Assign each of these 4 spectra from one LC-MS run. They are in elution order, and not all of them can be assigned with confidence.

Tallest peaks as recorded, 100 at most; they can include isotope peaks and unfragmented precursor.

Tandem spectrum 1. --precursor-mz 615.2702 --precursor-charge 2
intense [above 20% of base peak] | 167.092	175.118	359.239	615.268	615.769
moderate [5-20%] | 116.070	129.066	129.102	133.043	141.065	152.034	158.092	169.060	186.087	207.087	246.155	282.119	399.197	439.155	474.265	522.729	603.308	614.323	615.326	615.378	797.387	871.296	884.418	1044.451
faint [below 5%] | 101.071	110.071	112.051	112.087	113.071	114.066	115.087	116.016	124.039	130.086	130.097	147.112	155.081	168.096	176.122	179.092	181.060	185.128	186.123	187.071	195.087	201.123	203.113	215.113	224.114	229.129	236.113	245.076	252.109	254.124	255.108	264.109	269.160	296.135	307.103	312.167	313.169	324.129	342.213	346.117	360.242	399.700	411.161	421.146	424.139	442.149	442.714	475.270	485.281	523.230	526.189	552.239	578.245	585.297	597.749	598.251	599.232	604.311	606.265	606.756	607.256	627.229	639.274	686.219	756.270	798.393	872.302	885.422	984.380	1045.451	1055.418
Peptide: GQC[Carbamidomethyl]SH[Carbamidomethyl]EDIAR (90%)
Chemical formula: C47H76N18O19S | Intensity explained: 71% | Cleavages seen: 8 of 9 | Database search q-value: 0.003 | Order not fixed by the main ion series: G1-Q2
Fragment annotation: 101.071: imm. Q; 110.071: imm. H; 112.087: imm. R-NH3; 133.043: imm. C(cam); 158.092: a2; 169.060: b2-NH3; 175.118: y1; 176.122: y1+i; 185.128: int(IA); 186.087: b2; 229.129: y2-NH3; 245.076: int(ED); 246.155: y2; 254.124: int(SH[Carbamidomethyl]-CO); 264.109: int(SH[Carbamidomethyl]-H2O); 282.119: int(SH[Carbamidomethyl]); 296.135: int(H[Carbamidomethyl]E-CO); 324.129: int(H[Carbamidomethyl]E); 342.213: y3-NH3; 346.117: b3; 359.239: y3; 360.242: y3+i; 399.197: y6²⁺; 399.700: y6²⁺+i; 411.161: int(SH[Carbamidomethyl]E); 421.146: int(H[Carbamidomethyl]ED-H2O); 424.139: int(C[Carbamidomethyl]SH[Carbamidomethyl]-H2O); 439.155: int(H[Carbamidomethyl]ED); 442.149: int(C[Carbamidomethyl]SH[Carbamidomethyl]); 442.714: y7²⁺; 474.265: y4; 475.270: y4+i; 522.729: y8²⁺; 523.230: y8²⁺+i; 526.189: int(SH[Carbamidomethyl]ED); 552.239: int(H[Carbamidomethyl]EDI); 578.245: y9-NH3²⁺; 585.297: y5-H2O; 599.232: a5; 603.308: y5; 604.311: y5+i; 606.265: parent-H2O²⁺; 606.756: parent-NH3²⁺; 607.256: parent-NH3²⁺+i; 615.268: parent²⁺; 615.769: parent²⁺+i; 627.229: b5; 756.270: b6; 797.387: y6; 798.393: y6+i; 871.296: b7; 872.302: b7+i; 884.418: y7; 885.422: y7+i; 984.380: b8; 1044.451: y8; 1045.451: y8+i; 1055.418: b9

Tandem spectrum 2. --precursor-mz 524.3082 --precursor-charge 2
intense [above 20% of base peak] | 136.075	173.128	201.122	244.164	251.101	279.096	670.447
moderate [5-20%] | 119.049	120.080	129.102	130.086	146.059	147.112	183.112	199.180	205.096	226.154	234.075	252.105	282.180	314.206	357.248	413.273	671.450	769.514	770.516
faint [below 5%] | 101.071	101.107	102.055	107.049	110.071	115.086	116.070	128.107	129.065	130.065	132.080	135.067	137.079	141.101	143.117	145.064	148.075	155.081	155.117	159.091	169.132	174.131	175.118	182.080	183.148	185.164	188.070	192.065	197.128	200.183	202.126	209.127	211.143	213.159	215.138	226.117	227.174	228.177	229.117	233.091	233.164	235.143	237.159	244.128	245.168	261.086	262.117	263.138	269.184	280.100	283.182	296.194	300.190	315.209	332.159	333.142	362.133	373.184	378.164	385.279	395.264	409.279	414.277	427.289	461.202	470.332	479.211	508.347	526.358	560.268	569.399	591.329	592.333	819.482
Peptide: N[Deamidated]YVTVIIPK (99%)
Chemical formula: C50H82N10O14 | Intensity explained: 80% | Cleavages seen: 7 of 8 | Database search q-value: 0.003 | Order not fixed by the main ion series: N1-Y2
Fragment annotation: 101.107: imm. K; 129.102: y1-H2O; 130.086: y1-NH3; 136.075: imm. Y; 137.079: imm. Y+i; 147.112: y1; 173.128: int(VT-CO); 174.131: int(VT-CO)+i; 183.112: int(VT-H2O); 183.148: int(IP-CO); 185.164: int(VI-CO); 199.180: int(II-CO); 200.183: int(II-CO)+i; 201.122: int(VT); 202.126: int(VT)+i; 211.143: int(IP); 213.159: int(VI); 226.154: y2-H2O; 227.174: int(II); 235.143: int(YV-CO); 244.164: y2; 245.168: y2+i; 251.101: a2; 252.105: a2+i; 261.086: b2-H2O; 263.138: int(YV); 279.096: b2; 280.100: b2+i; 282.180: int(VTV-H2O); 283.182: int(VTV-H2O)+i; 296.194: int(TVI-H2O); 300.190: int(VTV); 314.206: int(TVI); 315.209: int(TVI)+i; 357.248: y3; 378.164: b3; 413.273: int(VTVI); 414.277: int(VTVI)+i; 427.289: int(TVII); 461.202: b4-H2O; 470.332: y4; 479.211: b4; 560.268: b5-H2O; 569.399: y5; 670.447: y6; 671.450: y6+i; 769.514: y7; 770.516: y7+i

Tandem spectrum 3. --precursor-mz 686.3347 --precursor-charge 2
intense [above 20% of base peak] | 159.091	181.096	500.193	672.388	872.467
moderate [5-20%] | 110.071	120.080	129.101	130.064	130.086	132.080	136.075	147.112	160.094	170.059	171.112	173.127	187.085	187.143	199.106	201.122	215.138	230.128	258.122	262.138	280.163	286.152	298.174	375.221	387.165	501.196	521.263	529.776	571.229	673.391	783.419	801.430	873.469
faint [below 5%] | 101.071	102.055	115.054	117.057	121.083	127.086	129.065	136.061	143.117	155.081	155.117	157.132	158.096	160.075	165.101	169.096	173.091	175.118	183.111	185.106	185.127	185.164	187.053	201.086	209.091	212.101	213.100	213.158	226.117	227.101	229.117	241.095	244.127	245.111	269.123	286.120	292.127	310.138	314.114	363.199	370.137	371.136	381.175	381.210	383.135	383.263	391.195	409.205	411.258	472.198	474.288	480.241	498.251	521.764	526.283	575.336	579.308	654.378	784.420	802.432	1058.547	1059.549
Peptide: C[Pyro-carbamidomethyl]AVWAEPTVIDK (75%)
Fragment annotation: 102.055: imm. E; 129.101: y1-H2O; 130.086: y1-NH3; 143.117: int(AV-CO); 147.112: y1; 159.091: imm. W; 160.094: imm. W+i; 171.112: int(AV); 173.091: int(AE-CO); 173.127: int(TV-CO); 181.096: int(PT-H2O); 183.111: int(TV-H2O); 185.164: int(VI-CO); 187.053: a2; 199.106: int(PT); 201.086: int(AE); 201.122: int(TV); 209.091: int(EP-H2O); 213.158: int(VI); 227.101: int(EP); 229.117: int(ID); 230.128: int(WA-CO); 244.127: y2-H2O; 245.111: y2-NH3; 258.122: int(WA); 262.138: y2; 280.163: int(PTV-H2O); 286.120: a3; 286.152: int(VW); 298.174: int(PTV); 314.114: b3; 375.221: y3; 387.165: int(WAE); 411.258: int(PTVI); 472.198: a4; 474.288: y4; 500.193: b4; 501.196: b4+i; 521.263: y9-NH3²⁺; 521.764: y9-NH3²⁺+i; 526.283: int(PTVID); 529.776: y9²⁺; 571.229: b5; 575.336: y5; 579.308: y10²⁺; 654.378: y6-H2O; 672.388: y6; 673.391: y6+i; 783.419: y7-H2O; 784.420: y7-H2O+i; 801.430: y7; 802.432: y7+i; 872.467: y8; 873.469: y8+i; 1058.547: y9; 1059.549: y9+i

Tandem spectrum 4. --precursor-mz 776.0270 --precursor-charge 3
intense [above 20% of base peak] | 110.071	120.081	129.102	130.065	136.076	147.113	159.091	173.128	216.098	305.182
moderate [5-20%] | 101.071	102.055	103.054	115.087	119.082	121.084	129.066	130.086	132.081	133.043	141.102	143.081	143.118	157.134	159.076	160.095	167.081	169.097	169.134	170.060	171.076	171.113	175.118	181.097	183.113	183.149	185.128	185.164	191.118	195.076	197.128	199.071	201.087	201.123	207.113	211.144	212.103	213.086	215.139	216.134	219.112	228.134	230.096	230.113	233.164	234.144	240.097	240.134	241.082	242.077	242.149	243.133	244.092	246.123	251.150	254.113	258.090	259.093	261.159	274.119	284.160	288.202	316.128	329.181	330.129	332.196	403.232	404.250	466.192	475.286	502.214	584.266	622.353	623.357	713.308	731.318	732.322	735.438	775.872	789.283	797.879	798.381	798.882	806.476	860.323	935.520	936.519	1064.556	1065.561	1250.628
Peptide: TQN[Deamidated]GSLEPC[Carbamidomethyl]SWEEALFAVASK isolated at M+1 (90%)
Chemical formula: C101H153N25O36S | Intensity explained: 50% | Cleavages seen: 13 of 20 | Order not fixed by the main ion series: T1-Q2, N3-E7, P8-S10
Fragment annotation: 101.071: imm. Q; 102.055: imm. E; 120.081: imm. F; 121.084: imm. F+i; 129.102: y1-H2O; 130.086: y1-NH3; 133.043: imm. C(cam); 147.113: y1; 159.091: imm. W; 160.095: imm. W+i; 212.103: b2-H2O; 213.086: b2-NH3; 216.134: y2-H2O; 230.113: b2; 234.144: y2; 242.149: int(AVA); 305.182: y3; 329.181: int(AVAS); 330.129: int(EEA); 332.196: int(ALF); 403.232: int(ALFA); 404.250: y4; 475.286: y5; 584.266: b6-H2O; 622.353: y6; 623.357: y6+i; 713.308: b7-H2O; 731.318: b7; 732.322: b7+i; 735.438: y7; 789.283: int(PC[Carbamidomethyl]SWEE); 797.879: y14²⁺; 798.381: y14²⁺+i; 798.882: y14²⁺+2i; 806.476: y8; 935.520: y9; 936.519: y9+i; 1064.556: y10; 1065.561: y10+i; 1250.628: y11

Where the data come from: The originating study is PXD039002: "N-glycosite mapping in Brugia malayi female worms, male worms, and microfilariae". The sample analysed here came from Brugia malayi. Conditions of this sample: material: microfilariae; time: microfilariae; treatment: PNGase F deglycosylation in 18O water; extract: total tryptic peptides (no enrichment). Peptides were produced with trypsin as the protease. Recorded with HCD fragmentation (instrument: Q Exactive).